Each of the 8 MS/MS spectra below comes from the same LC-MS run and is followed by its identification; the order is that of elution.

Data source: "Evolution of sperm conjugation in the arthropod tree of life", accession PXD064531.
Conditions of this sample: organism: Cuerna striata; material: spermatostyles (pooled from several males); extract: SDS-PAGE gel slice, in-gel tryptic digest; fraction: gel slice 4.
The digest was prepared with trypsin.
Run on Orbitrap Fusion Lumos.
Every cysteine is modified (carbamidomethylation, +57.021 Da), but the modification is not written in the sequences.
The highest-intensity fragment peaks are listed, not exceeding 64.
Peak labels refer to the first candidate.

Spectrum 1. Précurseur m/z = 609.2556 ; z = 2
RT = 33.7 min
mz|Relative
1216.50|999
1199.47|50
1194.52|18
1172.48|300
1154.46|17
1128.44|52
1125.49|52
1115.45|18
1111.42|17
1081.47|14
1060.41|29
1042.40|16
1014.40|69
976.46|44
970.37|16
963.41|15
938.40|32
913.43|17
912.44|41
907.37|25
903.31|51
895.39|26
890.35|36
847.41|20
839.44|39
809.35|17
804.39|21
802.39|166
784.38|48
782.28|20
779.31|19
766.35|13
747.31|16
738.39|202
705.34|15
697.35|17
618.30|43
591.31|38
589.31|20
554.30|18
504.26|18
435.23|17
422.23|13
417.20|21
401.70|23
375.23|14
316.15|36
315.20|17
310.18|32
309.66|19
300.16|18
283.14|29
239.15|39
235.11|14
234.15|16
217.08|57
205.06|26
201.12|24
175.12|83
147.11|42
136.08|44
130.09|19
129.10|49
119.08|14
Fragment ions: 147.11 -> y1; 310.18 -> y2; 504.26 -> y4; 779.31 -> y6; 907.37 -> y7; 129.10 -> y1-H2O; 130.09 -> y1-NH3; 890.35 -> y7-NH3; 283.14 -> a2; 136.08 -> Imm-Y
Matches:
* FYQCDHGYK (fairly confident, 90%)
Theoretical neutral mass: 1216.4971 Da; Stretches of unproven order: F1-Y2, C4-D5, H6-G7
Apparently also in the isolation window: TDVTPSPM(+15.99)AQR (2+), giving 175.12 -> y1; 217.08 -> b2; 316.15 -> b3; 417.20 -> b4; 618.30 -> y5; 705.34 -> y6; 802.39 -> y7

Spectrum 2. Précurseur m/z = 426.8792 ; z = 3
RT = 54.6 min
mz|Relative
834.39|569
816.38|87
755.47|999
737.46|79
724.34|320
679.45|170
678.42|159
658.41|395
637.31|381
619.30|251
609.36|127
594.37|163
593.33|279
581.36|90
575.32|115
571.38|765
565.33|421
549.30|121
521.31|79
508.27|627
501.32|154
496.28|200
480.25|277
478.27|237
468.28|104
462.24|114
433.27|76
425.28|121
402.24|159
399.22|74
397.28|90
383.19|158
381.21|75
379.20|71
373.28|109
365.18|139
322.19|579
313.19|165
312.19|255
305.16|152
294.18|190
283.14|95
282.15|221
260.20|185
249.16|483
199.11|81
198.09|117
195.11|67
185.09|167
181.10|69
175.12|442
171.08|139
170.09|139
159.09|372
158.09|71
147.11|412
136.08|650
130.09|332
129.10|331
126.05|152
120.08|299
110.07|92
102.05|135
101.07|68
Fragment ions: 175.12 -> y1; 402.24 -> y4; 501.32 -> y5; 158.09 -> y1-NH3; 283.14 -> a2; 110.07 -> Imm-H; 120.08 -> Imm-F; 136.08 -> Imm-Y
Matches:
* YFSADGHVLGGR (fairly confident, 90%)
Theoretical neutral mass: 1277.6153 Da; Stretches of unproven order: Y1-H7, L9-G11
Apparently also in the isolation window: KSYTIIK (2+), giving 147.11 -> y1; 260.20 -> y2; 373.28 -> y3; 379.20 -> b3; 480.25 -> b4; 593.33 -> b5

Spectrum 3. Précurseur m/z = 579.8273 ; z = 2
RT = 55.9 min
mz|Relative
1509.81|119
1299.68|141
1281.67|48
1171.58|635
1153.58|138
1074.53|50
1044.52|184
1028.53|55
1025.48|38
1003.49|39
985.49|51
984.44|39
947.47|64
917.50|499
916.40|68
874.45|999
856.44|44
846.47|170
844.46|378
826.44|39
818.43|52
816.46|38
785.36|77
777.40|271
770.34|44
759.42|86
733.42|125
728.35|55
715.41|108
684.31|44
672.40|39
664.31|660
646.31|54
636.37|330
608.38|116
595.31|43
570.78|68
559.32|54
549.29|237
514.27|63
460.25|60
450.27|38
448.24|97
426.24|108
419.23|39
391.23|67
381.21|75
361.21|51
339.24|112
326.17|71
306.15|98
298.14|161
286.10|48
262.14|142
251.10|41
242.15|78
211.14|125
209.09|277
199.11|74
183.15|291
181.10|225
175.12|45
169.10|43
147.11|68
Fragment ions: 175.12 -> y1; 460.25 -> y4; 559.32 -> y5; 672.40 -> y6; 846.47 -> y8; 917.50 -> y9; 242.15 -> b2; 1028.53 -> y10-NH3
Matches:
* LQASSIVVGER (fairly confident, 90%)
Theoretical neutral mass: 1157.6404 Da; Stretches of unproven order: L1-Q2, V8-E10
Apparently also in the isolation window: EPPLKPAEPIDTSVDK (3+), giving 147.11 -> y1; 262.14 -> y2; 361.21 -> y3; 448.24 -> y4; 549.29 -> y5; 664.31 -> y6; 733.42 -> b7; 777.40 -> y7; 874.45 -> y8; 1074.53 -> y10; 1171.58 -> y11; 1299.68 -> y12; 1509.81 -> y14

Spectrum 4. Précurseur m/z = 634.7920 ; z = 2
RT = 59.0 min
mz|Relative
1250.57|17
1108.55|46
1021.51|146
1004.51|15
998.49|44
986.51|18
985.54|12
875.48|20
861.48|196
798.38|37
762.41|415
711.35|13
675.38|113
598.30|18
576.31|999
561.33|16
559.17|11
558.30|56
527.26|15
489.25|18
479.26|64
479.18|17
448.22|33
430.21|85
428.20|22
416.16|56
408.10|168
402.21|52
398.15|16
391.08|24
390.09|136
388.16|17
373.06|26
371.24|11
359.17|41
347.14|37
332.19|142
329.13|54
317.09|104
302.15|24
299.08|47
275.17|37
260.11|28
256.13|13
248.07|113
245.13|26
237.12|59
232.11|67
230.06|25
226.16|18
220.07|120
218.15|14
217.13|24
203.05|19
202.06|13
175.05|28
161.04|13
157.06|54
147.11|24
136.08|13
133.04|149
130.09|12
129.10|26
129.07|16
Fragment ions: 147.11 -> y1; 218.15 -> y2; 275.17 -> y3; 332.19 -> y4; 479.26 -> y5; 576.31 -> y6; 675.38 -> y7; 762.41 -> y8; 861.48 -> y9; 1021.51 -> y10; 1108.55 -> y11; 248.07 -> b2; 408.10 -> b3; 129.10 -> y1-H2O; 130.09 -> y1-NH3; 230.06 -> b2-H2O; 390.09 -> b3-H2O; 133.04 -> a1; 220.07 -> a2; 129.07 -> internal-GA; 217.13 -> internal-PF-CO; 232.11 -> internal-CV-CO; 245.13 -> internal-PF; 260.11 -> internal-CV; 302.15 -> internal-PFG; 329.13 -> internal-SCV-H2O; 347.14 -> internal-SCV; 359.17 -> internal-PFGG; 430.21 -> internal-PFGGA
Matches:
* CSCVSVPFGGAK (confident, 99%)
Theoretical neutral mass: 1267.5689 Da; Stretches of unproven order: none

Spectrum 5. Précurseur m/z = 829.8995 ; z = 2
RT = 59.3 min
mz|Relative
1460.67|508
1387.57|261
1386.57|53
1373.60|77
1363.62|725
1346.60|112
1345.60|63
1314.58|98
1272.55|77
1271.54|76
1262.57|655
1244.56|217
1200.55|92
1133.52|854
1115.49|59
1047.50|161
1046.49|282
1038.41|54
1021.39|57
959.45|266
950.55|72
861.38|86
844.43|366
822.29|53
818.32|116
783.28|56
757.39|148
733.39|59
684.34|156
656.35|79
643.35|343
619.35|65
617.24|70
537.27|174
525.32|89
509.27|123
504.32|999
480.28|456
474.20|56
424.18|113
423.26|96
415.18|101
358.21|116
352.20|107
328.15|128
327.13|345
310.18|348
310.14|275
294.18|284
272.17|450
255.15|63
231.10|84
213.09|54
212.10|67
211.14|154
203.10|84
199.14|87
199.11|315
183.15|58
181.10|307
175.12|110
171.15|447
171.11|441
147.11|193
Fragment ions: 147.11 -> y1; 310.18 -> y2; 423.26 -> y3; 480.28 -> y4; 643.35 -> y5; 757.39 -> y6; 844.43 -> y7; 959.45 -> y8; 1046.49 -> y9; 1133.52 -> y10; 1262.57 -> y11; 1363.62 -> y12; 1460.67 -> y13; 199.14 -> b2; 1244.56 -> y11-H2O; 1345.60 -> y12-H2O; 171.15 -> a2; 171.11 -> internal-GL; 181.10 -> internal-PT-H2O; 199.11 -> internal-PT; 203.10 -> internal-TE-CO; 213.09 -> internal-TE-H2O; 231.10 -> internal-TE; 310.14 -> internal-PTE-H2O; 328.15 -> internal-PTE; 415.18 -> internal-PTES; 617.24 -> internal-PTESSD
Matches:
* VVPTESSDSNYGLYK (confident, 99%)
Theoretical neutral mass: 1657.7835 Da; Stretches of unproven order: none

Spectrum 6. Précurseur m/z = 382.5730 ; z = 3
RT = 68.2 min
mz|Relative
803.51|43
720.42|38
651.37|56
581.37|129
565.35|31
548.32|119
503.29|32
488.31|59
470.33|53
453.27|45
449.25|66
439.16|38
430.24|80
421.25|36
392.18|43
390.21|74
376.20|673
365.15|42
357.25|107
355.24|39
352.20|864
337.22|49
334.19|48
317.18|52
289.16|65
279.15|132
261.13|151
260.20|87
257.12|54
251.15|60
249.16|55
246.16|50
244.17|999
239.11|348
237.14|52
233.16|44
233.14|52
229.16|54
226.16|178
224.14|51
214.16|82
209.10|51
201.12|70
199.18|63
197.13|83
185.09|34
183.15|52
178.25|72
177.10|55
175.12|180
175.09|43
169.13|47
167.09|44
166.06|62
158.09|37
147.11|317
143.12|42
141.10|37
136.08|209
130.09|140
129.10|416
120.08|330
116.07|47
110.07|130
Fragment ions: 147.11 -> y1; 244.17 -> y2; 357.25 -> y3; 470.33 -> y4; 239.11 -> b2; 352.20 -> b3; 449.25 -> b4; 548.32 -> b5; 129.10 -> y1-H2O; 130.09 -> y1-NH3; 226.16 -> y2-H2O; 581.37 -> y5-NH3; 334.19 -> b3-H2O; 421.25 -> a4; 169.13 -> internal-PV-CO; 197.13 -> internal-PV; 251.15 -> internal-HL; 355.24 -> internal-QLL
Matches:
* THLPVQLLPK (confident, 99%)
Theoretical neutral mass: 1144.6968 Da; Stretches of unproven order: T1-H2

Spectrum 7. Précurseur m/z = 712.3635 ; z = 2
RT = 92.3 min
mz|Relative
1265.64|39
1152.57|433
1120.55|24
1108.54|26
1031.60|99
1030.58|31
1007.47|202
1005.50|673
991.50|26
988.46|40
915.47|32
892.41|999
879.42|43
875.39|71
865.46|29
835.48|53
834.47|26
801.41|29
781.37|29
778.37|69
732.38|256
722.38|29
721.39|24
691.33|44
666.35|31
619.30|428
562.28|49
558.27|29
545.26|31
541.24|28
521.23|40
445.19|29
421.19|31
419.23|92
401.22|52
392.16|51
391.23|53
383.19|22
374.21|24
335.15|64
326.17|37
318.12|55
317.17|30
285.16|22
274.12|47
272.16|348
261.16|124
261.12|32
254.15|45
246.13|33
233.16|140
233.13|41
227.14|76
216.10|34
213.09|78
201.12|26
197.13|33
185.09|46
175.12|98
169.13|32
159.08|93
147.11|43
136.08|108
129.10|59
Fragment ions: 175.12 -> y1; 335.15 -> y2; 562.28 -> y4; 619.30 -> y5; 732.38 -> y6; 892.41 -> y7; 1005.50 -> y8; 1152.57 -> y9; 1265.64 -> y10; 159.08 -> b2; 272.16 -> b3; 419.23 -> b4; 318.12 -> y2-NH3; 545.26 -> y4-NH3; 875.39 -> y7-NH3; 988.46 -> y8-NH3; 254.15 -> b3-H2O; 401.22 -> b4-H2O; 391.23 -> a4; 233.16 -> internal-LF-CO; 246.13 -> internal-IC-CO; 261.16 -> internal-LF; 274.12 -> internal-IC; 285.16 -> internal-LGN; 421.19 -> internal-FIC; 445.19 -> internal-CLGN
Matches:
* SALFICLGNICR (confident, 99%)
Theoretical neutral mass: 1422.7112 Da; Stretches of unproven order: S1-A2, N9-I10

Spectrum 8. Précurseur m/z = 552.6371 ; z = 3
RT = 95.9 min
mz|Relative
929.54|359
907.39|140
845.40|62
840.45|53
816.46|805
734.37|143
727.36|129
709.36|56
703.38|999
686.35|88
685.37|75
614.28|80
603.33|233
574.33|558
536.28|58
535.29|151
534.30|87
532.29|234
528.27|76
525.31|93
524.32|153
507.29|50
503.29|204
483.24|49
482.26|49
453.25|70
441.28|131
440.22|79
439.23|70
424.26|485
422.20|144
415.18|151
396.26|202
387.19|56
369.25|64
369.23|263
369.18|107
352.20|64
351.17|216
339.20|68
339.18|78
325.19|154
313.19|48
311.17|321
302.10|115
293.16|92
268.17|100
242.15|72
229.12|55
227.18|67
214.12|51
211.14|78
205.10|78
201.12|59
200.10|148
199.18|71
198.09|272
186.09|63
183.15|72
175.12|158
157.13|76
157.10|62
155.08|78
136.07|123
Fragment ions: 175.12 -> y1; 503.29 -> y4; 574.33 -> y5; 703.38 -> y6; 816.46 -> y7; 929.54 -> y8; 200.10 -> b3; 313.19 -> b4; 614.28 -> b7; 727.36 -> b8; 840.45 -> b9; 685.37 -> y6-H2O; 686.35 -> y6-NH3; 352.20 -> b5-H2O; 709.36 -> b8-H2O; 242.15 -> internal-AIG; 302.10 -> internal-GED; 415.18 -> internal-IGED
Matches:
* GAAIGEDILIEANTLR (confident, 99%)
Theoretical neutral mass: 1654.8890 Da; Stretches of unproven order: G1-A3, G5-D7, N13-L15
Apparently also in the isolation window: TM(+15.99)VEFLGQMAYPPR (3+), giving 369.23 -> y3; 532.29 -> y4; 603.33 -> y5; 734.37 -> y6